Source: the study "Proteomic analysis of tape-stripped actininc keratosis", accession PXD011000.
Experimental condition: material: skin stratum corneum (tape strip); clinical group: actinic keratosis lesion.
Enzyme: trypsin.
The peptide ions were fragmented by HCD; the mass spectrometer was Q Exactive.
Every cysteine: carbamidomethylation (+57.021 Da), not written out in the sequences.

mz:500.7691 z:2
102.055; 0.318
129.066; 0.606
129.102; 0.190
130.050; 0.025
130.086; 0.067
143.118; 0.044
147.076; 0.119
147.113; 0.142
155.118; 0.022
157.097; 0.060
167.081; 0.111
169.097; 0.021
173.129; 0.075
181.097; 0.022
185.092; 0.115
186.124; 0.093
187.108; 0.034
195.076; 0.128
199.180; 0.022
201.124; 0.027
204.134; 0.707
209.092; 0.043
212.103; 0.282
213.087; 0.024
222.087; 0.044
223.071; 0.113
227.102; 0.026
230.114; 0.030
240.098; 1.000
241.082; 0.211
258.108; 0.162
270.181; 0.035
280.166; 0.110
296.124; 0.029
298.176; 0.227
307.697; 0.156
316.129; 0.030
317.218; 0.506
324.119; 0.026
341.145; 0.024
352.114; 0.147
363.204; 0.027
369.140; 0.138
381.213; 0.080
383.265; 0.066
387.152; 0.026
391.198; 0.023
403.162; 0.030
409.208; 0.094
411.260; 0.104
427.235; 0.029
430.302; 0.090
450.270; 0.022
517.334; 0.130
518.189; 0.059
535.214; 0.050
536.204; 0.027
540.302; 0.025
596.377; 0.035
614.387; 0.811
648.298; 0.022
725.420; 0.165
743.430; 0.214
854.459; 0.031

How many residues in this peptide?
9 residues.

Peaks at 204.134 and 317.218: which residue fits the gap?
For a gap of 113.084, the match is leucine or isoleucine (L/I), with residue mass 113.084.

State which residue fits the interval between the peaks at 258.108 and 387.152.
Measured gap 129.044 versus residue mass 129.043: a match to glutamate (E).

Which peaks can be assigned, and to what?
a1 (102.06) | y1-H2O (129.10) | y1-NH3 (130.09) | y1 (147.11) | internal-PS-CO (157.10) | internal-PS-H2O (167.08) | internal-SI-CO (173.13) | internal-PS (185.09) | y2-H2O (186.12) | y2-NH3 (187.11) | internal-SI (201.12) | y2 (204.13) | internal-EP-H2O (209.09) | internal-EP (227.10) | a2 (230.11) | b2-H2O (240.10) | b2-NH3 (241.08) | b2 (258.11) | internal-PSI-H2O (280.17) | internal-PSI (298.18) | y6²⁺ (307.70) | y3 (317.22) | b3-H2O (369.14) | b3 (387.15) | internal-PSII (411.26) | y4 (430.30) | y5 (517.33) | y6-H2O (596.38) | y6 (614.39) | y7-H2O (725.42) | y7 (743.43) | y8-NH3 (854.46)

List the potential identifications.
EQEPSIIGK, probability 99%

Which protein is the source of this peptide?
Protein-glutamine gamma-glutamyltransferase E (TGM3, Q08188), residues 478 to 486.

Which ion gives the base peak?
The signal at m/z 240.098 corresponds to b2-H2O, namely the first 2 residues (EQ), charge 1+ after loss of water.

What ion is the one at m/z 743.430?
mz=743.430; ion=y7; description=the last 7 residues (EPSIIGK), charge 1+